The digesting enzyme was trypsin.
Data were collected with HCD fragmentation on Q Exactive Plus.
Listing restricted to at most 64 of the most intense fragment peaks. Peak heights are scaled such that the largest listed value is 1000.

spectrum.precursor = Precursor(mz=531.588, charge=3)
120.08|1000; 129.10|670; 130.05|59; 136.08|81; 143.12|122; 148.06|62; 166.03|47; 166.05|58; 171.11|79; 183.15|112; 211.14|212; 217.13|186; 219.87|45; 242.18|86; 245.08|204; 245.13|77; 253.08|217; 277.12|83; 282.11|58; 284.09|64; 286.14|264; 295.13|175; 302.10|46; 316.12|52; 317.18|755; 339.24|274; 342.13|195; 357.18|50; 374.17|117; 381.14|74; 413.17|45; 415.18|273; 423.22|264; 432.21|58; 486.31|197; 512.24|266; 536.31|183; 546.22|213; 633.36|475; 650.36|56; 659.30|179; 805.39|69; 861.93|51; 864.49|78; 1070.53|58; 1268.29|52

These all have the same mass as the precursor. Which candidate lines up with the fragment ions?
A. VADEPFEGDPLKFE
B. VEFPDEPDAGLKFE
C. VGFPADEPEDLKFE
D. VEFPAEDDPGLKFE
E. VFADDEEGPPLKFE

Answer: A
b and y ion matches: 11 for A, 4 for B, 4 for C, 5 for D and 6 for E.

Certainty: 99%
What each peak is:
* 120.08 = imm F
* 130.05 = y_1-H2O
* 143.12 = a_2
* 148.06 = y_1
* 171.11 = b_2
* 183.15 = int PL-CO
* 211.14 = int PL
* 217.13 = int PF-CO
* 242.18 = int LK
* 245.08 = int DE
* 245.13 = int PF
* 277.12 = y_2-H2O
* 284.09 = int EGD-H2O
* 286.14 = b_3
* 295.13 = y_2
* 302.10 = int EGD
* 316.12 = int ADE
* 317.18 = y_5 2+
* 339.24 = int PLK
* 342.13 = int DEP
* 374.17 = int EPF
* 413.17 = int ADEP
* 415.18 = b_4
* 423.22 = y_3
* 486.31 = int PLKF
* 512.24 = b_5
* 536.31 = y_4
* 546.22 = int PFEGD
* 633.36 = y_5
* 659.30 = b_6